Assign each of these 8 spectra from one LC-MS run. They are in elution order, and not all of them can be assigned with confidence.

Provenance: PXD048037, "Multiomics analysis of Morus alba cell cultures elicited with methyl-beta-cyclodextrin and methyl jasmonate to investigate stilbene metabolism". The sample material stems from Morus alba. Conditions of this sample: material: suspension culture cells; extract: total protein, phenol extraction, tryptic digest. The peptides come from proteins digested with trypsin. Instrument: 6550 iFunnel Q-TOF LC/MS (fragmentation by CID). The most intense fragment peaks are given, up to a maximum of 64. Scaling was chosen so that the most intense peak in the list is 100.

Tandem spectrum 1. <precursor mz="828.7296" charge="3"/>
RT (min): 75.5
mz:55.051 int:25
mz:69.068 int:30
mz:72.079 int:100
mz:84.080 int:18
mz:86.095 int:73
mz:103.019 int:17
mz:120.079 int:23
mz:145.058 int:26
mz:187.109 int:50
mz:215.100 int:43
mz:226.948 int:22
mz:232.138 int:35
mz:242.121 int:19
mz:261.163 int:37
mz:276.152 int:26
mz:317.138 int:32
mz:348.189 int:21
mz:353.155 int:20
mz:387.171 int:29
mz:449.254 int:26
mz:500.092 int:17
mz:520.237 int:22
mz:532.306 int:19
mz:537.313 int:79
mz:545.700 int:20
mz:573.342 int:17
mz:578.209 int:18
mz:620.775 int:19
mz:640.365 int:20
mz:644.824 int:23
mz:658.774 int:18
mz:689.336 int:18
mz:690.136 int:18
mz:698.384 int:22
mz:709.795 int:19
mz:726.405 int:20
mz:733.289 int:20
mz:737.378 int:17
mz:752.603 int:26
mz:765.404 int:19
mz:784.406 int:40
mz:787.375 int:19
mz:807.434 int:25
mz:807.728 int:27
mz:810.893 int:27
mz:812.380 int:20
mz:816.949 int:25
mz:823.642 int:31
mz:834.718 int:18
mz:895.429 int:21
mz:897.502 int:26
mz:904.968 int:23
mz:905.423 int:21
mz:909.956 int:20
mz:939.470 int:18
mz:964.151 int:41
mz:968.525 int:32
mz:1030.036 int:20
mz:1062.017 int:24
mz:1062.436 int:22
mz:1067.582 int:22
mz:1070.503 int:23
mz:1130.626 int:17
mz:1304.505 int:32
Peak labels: 232.138 (y2); 640.365 (y6); 784.406 (y8); 897.502 (y9); 449.254 (y9^2+); 968.525 (y10); 1067.582 (y11); 1062.017 (y21^2+); 215.100 (b2); 520.237 (b5); 1304.505 (b12); 1070.503 (b21^2+); 187.109 (a2); 353.155 (internal GGHT); 72.079 (Imm-V); 86.095 (Imm-L/I); 120.079 (Imm-F)
Rank 1: DVFGTM(+15.99)GLSDQDIVALSGGHTLGR with a sodium ion in place of a proton (+21.982 Da) (unlocalised), weak, 40%
Neutral mass: 2483.167 Da

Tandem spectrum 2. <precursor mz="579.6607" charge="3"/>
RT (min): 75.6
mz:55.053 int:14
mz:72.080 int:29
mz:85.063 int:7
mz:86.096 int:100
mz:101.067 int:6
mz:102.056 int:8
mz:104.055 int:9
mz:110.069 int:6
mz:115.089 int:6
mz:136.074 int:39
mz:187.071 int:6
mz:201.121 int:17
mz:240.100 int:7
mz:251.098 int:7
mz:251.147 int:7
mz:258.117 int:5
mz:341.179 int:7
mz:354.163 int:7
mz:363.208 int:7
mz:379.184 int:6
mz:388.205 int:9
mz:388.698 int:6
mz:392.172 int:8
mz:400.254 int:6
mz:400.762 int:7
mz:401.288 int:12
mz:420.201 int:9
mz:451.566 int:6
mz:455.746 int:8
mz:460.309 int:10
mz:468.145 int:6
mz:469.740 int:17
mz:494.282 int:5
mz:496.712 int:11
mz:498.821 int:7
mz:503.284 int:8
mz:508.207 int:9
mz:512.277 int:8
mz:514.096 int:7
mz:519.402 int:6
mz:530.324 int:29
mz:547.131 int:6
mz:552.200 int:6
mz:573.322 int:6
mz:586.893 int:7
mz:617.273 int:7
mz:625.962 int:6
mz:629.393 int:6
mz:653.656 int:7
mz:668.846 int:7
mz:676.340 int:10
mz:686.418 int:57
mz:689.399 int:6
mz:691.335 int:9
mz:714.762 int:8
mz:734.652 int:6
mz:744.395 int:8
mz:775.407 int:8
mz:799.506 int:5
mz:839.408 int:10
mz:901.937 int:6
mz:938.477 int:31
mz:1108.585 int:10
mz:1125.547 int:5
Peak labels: 401.288 (y3); 530.324 (y4); 629.393 (y5); 686.418 (y6); 799.506 (y7); 400.254 (y7^2+); 775.407 (b8); 388.205 (b8^2+); 938.477 (b9); 469.740 (b9^2+); 1108.585 (b11); 668.846 (b13^2+); 72.080 (Imm-V); 86.096 (Imm-L/I); 102.056 (Imm-E); 110.069 (Imm-H); 136.074 (Imm-Y)
Rank 1: VAVHGPVDYLGVEILR, strong, 85%
PTMs: none
Neutral mass: 1735.960 Da
Order not shown by the fragments: V1-D8, I14-R16

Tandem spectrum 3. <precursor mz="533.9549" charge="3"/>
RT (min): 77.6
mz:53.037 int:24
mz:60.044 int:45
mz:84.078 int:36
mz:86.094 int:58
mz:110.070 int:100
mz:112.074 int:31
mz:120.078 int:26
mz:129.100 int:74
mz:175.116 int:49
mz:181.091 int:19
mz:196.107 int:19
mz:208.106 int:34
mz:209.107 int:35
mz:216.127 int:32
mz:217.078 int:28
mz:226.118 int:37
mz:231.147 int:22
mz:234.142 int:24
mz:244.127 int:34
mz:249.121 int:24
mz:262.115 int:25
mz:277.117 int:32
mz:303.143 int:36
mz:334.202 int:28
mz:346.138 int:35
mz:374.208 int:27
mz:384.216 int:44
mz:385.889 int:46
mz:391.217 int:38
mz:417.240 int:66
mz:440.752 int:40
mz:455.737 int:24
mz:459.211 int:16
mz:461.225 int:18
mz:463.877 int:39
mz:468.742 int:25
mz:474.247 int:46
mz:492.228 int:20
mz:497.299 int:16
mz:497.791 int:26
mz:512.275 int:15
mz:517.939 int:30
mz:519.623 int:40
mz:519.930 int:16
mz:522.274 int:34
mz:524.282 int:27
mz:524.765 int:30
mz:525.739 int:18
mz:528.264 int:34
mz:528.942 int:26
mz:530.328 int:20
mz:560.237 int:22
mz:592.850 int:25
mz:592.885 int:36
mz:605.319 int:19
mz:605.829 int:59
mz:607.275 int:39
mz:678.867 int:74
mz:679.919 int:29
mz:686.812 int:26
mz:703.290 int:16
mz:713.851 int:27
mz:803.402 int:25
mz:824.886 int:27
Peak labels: 175.116 (y1); 417.240 (y3); 530.328 (y4); 334.202 (y5^2+); 391.217 (y6^2+); 440.752 (y7^2+); 497.299 (y8^2+); 678.867 (y11^2+); 244.127 (b2); 607.275 (b5); 226.118 (b2-18); 60.044 (Imm-S); 86.094 (Imm-L/I); 110.070 (Imm-H); 120.078 (Imm-F)
Rank 1: (+27.99)-SKFESLVNHLIER, moderate, 80%; alternatively S(+27.99)KFESLVNHLIER, very weak, 5%
Localization is not certain.
Neutral mass: 1598.843 Da

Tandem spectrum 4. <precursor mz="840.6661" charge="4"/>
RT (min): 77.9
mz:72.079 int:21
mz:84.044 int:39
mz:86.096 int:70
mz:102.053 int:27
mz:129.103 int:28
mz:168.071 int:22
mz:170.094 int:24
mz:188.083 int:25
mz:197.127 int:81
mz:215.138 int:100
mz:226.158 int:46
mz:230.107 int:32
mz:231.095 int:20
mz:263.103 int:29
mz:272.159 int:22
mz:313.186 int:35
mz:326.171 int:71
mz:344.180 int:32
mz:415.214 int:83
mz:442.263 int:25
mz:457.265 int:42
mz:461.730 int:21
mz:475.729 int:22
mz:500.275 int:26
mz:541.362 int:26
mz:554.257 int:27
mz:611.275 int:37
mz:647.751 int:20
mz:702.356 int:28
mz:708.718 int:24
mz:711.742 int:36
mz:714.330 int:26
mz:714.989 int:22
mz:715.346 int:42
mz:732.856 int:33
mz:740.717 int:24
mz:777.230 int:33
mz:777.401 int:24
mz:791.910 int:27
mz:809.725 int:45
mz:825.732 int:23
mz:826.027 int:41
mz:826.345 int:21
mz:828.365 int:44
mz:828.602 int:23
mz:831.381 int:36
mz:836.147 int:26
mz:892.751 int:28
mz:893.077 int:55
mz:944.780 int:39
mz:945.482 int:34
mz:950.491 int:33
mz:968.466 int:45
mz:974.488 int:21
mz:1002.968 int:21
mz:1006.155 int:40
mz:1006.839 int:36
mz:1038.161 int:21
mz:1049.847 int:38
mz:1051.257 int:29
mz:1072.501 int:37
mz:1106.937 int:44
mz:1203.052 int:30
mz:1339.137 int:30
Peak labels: 714.330 (y6); 554.257 (y11^2+); 611.275 (y12^2+); 1203.052 (y22^2+); 831.381 (y23^3+); 892.751 (y25^3+); 944.780 (y27^3+); 968.466 (y28^3+); 1006.155 (y29^3+); 215.138 (b2); 344.180 (b3); 457.265 (b4); 1038.161 (b30^3+); 129.103 (y1-18); 197.127 (b2-18); 326.171 (b3-18); 836.147 (precursor-18^4+); 272.159 (internal ALS); 415.214 (internal TEIA); 72.079 (Imm-V); 84.044 (Imm-E-18); 86.096 (Imm-L/I); 102.053 (Imm-E)
Rank 1: ITEIAGVALSFDPKPIQGDWNGAGAHTN(+0.98)YSTK, moderate, 70%; alternatively ITEIAGVALSFDPKPIQGDWN(+0.98)GAGAHTNYSTK, very weak, 5%
Localization is not certain.
Neutral mass: 3358.635 Da

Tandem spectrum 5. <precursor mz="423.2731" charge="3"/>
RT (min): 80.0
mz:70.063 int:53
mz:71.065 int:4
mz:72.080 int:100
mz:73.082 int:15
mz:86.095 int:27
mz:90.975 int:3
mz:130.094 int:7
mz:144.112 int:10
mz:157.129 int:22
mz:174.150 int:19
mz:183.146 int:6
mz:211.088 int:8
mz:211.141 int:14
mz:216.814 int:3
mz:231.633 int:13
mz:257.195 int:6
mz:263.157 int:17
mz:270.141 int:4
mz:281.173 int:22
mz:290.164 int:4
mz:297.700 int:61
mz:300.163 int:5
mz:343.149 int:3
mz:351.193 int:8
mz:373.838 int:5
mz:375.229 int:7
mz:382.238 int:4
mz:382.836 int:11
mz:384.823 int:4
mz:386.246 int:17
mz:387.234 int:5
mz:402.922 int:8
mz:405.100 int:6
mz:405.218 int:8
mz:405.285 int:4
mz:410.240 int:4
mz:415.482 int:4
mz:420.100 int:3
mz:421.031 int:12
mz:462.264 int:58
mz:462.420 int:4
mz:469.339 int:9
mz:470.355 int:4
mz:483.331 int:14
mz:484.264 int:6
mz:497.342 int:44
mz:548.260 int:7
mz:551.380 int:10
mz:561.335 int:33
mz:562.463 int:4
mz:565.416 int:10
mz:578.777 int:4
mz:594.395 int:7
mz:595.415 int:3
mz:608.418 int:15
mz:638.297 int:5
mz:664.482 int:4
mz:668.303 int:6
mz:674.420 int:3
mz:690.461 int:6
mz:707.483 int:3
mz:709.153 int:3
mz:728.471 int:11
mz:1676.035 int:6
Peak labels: 375.229 (y3); 462.264 (y4); 561.335 (y5); 281.173 (y5^2+); 674.420 (y6); 386.246 (y7^2+); 497.342 (b4); 594.395 (b5); 297.700 (b5^2+); 707.483 (b6); 690.461 (b6-17); 144.112 (a1); 257.195 (a2); 70.063 (Imm-P); 72.080 (Imm-V); 86.095 (Imm-L/I); 71.065 (Imm-P M+1); 73.082 (Imm-V M+1)
Rank 1: K(+43.01)LLVPLVSSLR, moderate, 75%; alternatively (+43.01)-KLLVPLVSSLR, very weak, 5%
Localization is not certain.
Neutral mass: 1266.797 Da

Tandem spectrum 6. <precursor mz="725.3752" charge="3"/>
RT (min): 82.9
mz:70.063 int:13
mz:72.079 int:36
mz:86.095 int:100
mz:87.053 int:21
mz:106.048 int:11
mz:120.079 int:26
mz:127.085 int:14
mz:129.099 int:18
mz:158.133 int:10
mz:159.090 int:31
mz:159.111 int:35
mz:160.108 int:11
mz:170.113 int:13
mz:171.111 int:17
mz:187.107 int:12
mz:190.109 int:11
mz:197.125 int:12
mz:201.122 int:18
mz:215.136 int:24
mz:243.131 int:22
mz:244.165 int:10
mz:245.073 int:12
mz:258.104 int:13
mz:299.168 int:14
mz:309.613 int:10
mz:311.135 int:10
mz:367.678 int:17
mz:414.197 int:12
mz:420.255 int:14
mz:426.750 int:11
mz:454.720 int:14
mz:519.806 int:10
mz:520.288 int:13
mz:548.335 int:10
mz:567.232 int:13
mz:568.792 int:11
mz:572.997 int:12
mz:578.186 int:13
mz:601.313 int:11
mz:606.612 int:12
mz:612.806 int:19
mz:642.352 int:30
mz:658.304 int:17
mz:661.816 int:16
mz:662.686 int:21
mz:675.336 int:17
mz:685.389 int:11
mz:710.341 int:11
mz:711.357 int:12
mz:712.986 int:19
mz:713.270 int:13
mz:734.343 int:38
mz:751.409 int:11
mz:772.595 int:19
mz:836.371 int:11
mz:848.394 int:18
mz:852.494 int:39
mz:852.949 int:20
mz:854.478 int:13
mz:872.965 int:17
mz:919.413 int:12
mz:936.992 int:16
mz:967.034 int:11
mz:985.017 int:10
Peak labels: none made
Rank 1: unassigned
Neutral mass: 2173.104 Da

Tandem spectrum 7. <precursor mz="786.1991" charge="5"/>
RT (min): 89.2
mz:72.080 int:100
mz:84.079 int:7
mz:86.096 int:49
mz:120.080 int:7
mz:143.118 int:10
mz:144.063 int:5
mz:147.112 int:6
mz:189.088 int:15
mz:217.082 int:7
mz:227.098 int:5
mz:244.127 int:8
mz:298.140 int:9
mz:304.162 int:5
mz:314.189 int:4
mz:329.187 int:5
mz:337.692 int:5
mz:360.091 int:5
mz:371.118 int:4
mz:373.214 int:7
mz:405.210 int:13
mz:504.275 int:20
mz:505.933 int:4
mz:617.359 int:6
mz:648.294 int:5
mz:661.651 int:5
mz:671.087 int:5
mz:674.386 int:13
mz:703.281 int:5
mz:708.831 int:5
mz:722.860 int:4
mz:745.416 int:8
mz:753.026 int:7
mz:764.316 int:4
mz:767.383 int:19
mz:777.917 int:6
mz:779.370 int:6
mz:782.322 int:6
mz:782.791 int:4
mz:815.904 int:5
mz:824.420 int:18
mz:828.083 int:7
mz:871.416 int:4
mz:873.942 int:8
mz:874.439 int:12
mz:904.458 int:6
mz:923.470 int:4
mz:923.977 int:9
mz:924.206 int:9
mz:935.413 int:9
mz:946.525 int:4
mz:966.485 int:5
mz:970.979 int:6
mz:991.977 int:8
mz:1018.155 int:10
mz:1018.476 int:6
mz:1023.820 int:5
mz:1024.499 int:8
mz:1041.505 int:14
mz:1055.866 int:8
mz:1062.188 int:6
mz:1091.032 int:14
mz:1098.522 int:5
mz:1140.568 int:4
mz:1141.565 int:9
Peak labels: 304.162 (y2); 405.210 (y3); 504.275 (y4); 617.359 (y5); 674.386 (y6); 337.692 (y6^2+); 745.416 (y7); 373.214 (y7^2+); 767.383 (y14^2+); 824.420 (y15^2+); 873.942 (y16^2+); 923.470 (y17^2+); 217.082 (b2); 871.416 (b15^2+); 935.413 (b17^2+); 991.977 (b18^2+); 661.651 (b18^3+); 1041.505 (b19^2+); 1091.032 (b20^2+); 1140.568 (b21^2+); 1023.820 (b28^3+); 244.127 (y4-17^2+); 329.187 (y6-17^2+); 815.904 (y15-17^2+); 298.140 (b3-18); 189.088 (a2); 782.791 (precursor-17^5+); 72.080 (Imm-V); 84.079 (Imm-K-17); 86.096 (Imm-L/I); 874.439 (y16^2+ M+1); 923.977 (y17^2+ M+1)
Rank 1: DTVYDAVK(+43.01)SMTHHNVGALVVVNSEEDKSIAGIVTER, very weak, 35%
Neutral mass: 3925.959 Da

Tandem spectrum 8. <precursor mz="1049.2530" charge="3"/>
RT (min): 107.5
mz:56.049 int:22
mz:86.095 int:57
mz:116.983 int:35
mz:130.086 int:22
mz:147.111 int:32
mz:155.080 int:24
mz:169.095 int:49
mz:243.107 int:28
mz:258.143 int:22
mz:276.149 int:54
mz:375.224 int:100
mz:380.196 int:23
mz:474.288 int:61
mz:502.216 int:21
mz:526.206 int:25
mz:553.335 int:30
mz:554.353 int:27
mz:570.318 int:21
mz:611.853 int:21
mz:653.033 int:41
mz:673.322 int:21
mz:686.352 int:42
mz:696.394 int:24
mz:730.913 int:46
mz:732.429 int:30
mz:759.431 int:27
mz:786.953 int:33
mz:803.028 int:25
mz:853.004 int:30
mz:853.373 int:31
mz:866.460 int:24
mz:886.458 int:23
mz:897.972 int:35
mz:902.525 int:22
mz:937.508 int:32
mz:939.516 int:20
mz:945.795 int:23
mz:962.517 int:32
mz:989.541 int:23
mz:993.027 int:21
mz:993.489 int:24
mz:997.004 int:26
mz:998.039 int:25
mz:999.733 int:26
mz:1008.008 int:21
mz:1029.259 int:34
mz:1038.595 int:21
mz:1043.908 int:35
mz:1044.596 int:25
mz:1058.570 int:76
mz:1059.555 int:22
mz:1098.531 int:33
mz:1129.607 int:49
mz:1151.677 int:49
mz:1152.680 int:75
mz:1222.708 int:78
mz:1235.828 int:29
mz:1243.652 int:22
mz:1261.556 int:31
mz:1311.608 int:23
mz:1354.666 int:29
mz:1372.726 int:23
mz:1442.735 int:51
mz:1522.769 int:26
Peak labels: 147.111 (y1); 375.224 (y3); 474.288 (y4); 759.431 (y7); 1058.570 (y10); 1129.607 (y11); 1243.652 (y12); 686.352 (y13^2+); 1442.735 (y14); 962.517 (y19^2+); 998.039 (y20^2+); 939.516 (b9); 1151.677 (b11); 1222.708 (b12); 611.853 (b12^2+); 1044.596 (b21^2+); 130.086 (y1-17); 258.143 (y2-18); 1354.666 (y13-17); 989.541 (y20-17^2+); 730.913 (b15-17^2+); 786.953 (b16-18^2+); 169.095 (internal AP); 243.107 (internal QN); 553.335 (internal PASLIA); 86.095 (Imm-L/I)
Rank 1: LGADIVQK(+43.01)ALVAPASLIAQNAGIEGEVVVEK, very weak, 35%
Neutral mass: 3144.737 Da